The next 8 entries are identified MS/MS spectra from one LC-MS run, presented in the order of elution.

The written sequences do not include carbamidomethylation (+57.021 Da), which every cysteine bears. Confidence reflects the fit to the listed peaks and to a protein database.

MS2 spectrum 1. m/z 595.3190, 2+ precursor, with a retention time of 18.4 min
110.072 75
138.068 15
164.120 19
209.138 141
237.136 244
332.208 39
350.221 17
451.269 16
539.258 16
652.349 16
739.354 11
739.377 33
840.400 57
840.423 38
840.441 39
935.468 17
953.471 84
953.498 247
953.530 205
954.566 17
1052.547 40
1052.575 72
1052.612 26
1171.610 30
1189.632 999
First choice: HVLTSLNSYR
Reliability: 99%
Matched intensity: 68%
Peak identities:
539.258  y4
652.349  y5
739.377  y6
840.423  y7
1052.575  y9
237.136  b2
350.221  b3
451.269  b4
332.208  b3-H2O
209.138  a2
1189.632  parent
110.072  immonium H

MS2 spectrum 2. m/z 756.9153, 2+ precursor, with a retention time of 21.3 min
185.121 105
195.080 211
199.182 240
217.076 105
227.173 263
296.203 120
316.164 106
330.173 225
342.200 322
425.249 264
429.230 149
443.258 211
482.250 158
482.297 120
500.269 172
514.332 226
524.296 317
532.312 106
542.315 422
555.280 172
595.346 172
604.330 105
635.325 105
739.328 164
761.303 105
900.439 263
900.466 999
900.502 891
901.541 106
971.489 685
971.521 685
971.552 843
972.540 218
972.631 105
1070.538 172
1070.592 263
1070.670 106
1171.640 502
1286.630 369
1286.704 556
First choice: LLDTVAPTEQVAQK
Reliability: 90%
Matched intensity: 38%
Peak identities:
900.466  y8
971.521  y9
1070.592  y10
1171.640  y11
227.173  b2
342.200  b3
443.258  b4
542.315  b5
635.325  y12-NH3^2
595.346  b6-H2O
199.182  a2
555.280  internal PTEQV

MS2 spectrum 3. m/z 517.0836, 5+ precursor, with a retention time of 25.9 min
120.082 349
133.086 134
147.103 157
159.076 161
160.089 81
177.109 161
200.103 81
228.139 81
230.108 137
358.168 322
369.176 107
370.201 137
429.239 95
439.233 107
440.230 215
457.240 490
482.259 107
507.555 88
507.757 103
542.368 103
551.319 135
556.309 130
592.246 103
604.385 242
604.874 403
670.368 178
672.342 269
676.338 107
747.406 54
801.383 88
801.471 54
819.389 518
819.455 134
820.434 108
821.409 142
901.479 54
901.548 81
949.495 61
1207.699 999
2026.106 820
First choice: SAAQVVFGTIERDPPIDKDKPGLK
Reliability: 90%
Matched intensity: 47%
Source protein: ABC transporter, ATP-binding protein (T265_13344, A0A075A1W2)
Taxon: Opisthorchis viverrini
Peak identities:
542.368  y5
1207.699  y11
2026.106  y18
159.076  b2
358.168  b4
457.240  b5
556.309  b6
439.233  b5-H2O
200.103  internal AQ
551.319  internal PPIDK
120.082  immonium F

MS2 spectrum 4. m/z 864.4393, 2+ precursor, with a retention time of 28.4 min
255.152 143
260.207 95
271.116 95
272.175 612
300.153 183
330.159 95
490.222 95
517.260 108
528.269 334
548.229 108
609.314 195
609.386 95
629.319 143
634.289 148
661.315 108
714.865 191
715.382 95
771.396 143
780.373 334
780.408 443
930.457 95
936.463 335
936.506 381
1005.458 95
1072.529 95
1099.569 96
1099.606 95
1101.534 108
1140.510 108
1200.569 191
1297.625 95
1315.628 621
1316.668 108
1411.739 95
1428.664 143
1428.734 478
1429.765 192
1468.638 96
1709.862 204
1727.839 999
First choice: WILDTYGVGNPDHLK
Reliability: 90%
Matched intensity: 41%
Source protein: Oxidoreductase, short chain dehydrogenase/reductase family protein (X801_05569, A0A1S8WW40)
Taxon: Opisthorchis viverrini
Peak identities:
780.408  y7
936.506  y9
1099.569  y10
1315.628  y12
1428.734  y13
714.865  y13^2
771.396  y14^2
629.319  b5
1297.625  y12-H2O
930.457  b8-H2O
1101.534  b10-H2O
272.175  a2

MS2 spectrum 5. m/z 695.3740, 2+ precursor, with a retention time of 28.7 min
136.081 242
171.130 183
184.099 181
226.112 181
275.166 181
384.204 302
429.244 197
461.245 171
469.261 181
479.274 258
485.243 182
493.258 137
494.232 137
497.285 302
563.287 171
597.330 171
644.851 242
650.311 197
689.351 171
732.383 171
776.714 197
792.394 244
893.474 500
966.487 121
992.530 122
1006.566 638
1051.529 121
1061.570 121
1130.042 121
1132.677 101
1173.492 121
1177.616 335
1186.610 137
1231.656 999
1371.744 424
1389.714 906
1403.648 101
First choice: TGPQLTSLVSMAGK
Reliability: 90%
Matched intensity: 29%
Peak identities:
275.166  y3
893.474  y9
1006.566  y10
1231.656  y12
644.851  y13^2
1186.610  b12

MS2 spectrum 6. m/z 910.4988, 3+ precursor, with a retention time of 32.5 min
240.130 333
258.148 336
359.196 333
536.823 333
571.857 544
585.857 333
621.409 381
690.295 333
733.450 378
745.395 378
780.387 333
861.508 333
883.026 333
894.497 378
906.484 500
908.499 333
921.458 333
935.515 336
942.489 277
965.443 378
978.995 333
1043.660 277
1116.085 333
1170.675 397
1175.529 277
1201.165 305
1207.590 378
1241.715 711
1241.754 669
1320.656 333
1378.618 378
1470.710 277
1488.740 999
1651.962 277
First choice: RGLLVGHQPLVAPALEINEGFTELR
Reliability: 90%
Matched intensity: 31%
Source protein: TLDc domain-containing protein (X801_07799, A0A1S8WPI7)
Taxon: Opisthorchis viverrini
Peak identities:
1207.590  y10
1320.656  y11
1488.740  y13
733.450  b7
861.508  b8
585.857  b11^2
1241.754  b12
1651.962  b16
883.026  b17^2

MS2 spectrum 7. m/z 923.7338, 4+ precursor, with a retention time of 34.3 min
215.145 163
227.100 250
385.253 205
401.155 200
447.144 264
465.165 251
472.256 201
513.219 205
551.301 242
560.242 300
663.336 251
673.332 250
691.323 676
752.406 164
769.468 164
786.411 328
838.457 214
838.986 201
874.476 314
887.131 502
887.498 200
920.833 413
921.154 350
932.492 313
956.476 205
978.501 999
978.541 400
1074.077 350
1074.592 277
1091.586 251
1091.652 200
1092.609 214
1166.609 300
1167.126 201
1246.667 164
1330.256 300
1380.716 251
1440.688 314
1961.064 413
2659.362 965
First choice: EYGDLLLQTPETGQSVTLAIDLDKLPENHAALAR
Reliability: 90%
Matched intensity: 45%
Peak identities:
752.406  y7
978.501  y9
1091.586  y10
838.457  y15^2
1961.064  y18
1074.077  y20^2
1166.609  y22^2
2659.362  y25
887.131  y25^3
1380.716  y26^2
691.323  b6
447.144  b4-H2O
227.100  internal PE

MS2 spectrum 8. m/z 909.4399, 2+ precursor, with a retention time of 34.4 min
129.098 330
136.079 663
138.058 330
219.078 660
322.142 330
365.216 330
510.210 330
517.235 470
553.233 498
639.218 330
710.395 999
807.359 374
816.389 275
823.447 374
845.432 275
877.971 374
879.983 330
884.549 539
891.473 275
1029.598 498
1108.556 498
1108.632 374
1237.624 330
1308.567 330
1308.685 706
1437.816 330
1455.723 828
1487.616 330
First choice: GAYAM[+15.9949]AEDGLLPTFFAK
Reliability: 90%
Matched intensity: 29%
Peak identities:
365.216  y3
710.395  y6
1237.624  y11
1308.685  y12
1455.723  y13
510.210  b5

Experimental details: The sample was sourced from Opisthorchis viverrini. 15k EVs trypsin-shaved for surface peptides; sonicated to release cargo; pellet solubilised in Triton X-100/SDS for membrane proteins; SDS-PAGE in-gel digestion; Zip-Tip desalting; nanoLC C18 3-40% acetonitrile gradient; TripleTOF 6600 positive-mode IDA. Sample conditions: material: extracellular vesicles pelleting at 15,000 g (microvesicles); extract: EV cargo (luminal) proteins. Proteolysis was carried out with trypsin. Spectra were acquired on TripleTOF 6600.